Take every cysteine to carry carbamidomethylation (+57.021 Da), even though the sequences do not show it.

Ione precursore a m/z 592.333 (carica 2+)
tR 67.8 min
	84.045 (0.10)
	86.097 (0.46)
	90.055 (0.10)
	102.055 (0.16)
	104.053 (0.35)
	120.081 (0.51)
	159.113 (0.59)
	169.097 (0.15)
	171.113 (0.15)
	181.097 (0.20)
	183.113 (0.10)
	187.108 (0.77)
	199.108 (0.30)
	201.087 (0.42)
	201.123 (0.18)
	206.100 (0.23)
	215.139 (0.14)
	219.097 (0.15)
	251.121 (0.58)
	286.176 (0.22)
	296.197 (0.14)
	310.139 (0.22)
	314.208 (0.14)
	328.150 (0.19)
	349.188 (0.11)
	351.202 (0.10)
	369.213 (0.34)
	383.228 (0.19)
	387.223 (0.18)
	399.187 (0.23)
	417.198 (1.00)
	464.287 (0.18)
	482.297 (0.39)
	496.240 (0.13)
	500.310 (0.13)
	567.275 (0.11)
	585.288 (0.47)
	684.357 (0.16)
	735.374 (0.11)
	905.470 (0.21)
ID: SVVTLVPAPTEA (99%)
Molecular formula: C53H90N12O18 | Intensity explained: 76% | Cleavages seen: 8 of 11 | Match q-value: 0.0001 | Protein: Peptidase, M16 (Pitrilysin) family (MXAN_3712, Q1D625) | Protein's organism: Myxococcus xanthus | Order taken from the database: S1-V2, P7-A8, P9-T10
Peaks accounted for:
y1: 90.055
y2: 219.097
y4: 417.198
y6: 585.288
y7: 684.357
b2: 187.108
b3: 286.176
b4: 387.223
b5: 500.310
y2-18: 201.087
y4-18: 399.187
y6-18: 567.275
b2-18: 169.097
b4-18: 369.213
b5-18: 482.297
a2: 159.113
int(PT-28): 171.113
int(PT-18): 181.097
int(VT-18): 183.113
int(PT): 199.108
int(VT): 201.123
int(TL): 215.139
int(VTL-18): 296.197
int(PTE-18): 310.139
int(VTL): 314.208
int(PTE): 328.150
int(PAPTE): 496.240
imm E-18: 84.045
imm L/I: 86.097
imm E: 102.055

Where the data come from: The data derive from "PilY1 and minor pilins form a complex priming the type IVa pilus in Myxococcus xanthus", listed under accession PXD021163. The sample was prepared from Myxococcus xanthus DK 1622. Recorded for this sample: strain: DK1622 derivative. The protein sample was treated with trypsin for digestion. MS used: Q Exactive.